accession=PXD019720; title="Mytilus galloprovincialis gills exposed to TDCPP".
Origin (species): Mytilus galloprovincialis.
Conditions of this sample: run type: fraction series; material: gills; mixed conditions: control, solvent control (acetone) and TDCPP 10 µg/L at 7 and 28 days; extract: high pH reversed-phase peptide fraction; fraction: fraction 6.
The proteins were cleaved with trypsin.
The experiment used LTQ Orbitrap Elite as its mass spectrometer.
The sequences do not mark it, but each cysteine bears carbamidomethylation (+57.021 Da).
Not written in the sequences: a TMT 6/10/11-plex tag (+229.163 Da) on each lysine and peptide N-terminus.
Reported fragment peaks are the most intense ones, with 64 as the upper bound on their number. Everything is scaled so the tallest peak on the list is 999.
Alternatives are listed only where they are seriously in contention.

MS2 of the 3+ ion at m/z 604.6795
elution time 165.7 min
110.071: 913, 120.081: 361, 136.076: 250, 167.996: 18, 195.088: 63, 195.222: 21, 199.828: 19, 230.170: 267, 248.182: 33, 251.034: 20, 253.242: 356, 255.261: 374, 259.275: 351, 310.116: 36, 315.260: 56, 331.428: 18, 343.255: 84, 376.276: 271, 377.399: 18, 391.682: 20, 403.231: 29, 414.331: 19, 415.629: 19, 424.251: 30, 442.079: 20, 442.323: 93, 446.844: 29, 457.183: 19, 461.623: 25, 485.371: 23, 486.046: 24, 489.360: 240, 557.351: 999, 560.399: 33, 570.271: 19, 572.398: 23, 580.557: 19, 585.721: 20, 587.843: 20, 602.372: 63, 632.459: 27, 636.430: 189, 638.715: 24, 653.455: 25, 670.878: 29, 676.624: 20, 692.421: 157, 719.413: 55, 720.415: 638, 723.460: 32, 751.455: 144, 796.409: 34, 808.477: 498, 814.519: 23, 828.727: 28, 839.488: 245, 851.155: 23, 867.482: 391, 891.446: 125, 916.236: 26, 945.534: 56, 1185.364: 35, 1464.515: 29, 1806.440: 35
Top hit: LVDYFHGDFLK
Estimated probability: 90%
Mods: only the fixed ones
Matched intensity: 73%
Bonds covered: 10 of 10
Stretches of unproven order: none
Assignments: 110.07 = imm. H; 120.08 = imm. F; 136.08 = imm. Y; 195.09 = HG internal; 230.17 = cleaved tag; 310.12 = HGD internal; 315.26 = a1; 343.26 = b1; 376.28 = y1; 414.33 = a2; 442.32 = b2; 457.18 = FHGD internal; 489.36 = y2; 557.35 = b3; 636.43 = y3; 692.42 = a4; 720.42 = b4; 751.46 = y4; 808.48 = y5; 839.49 = a5; 867.48 = b5; 945.53 = y6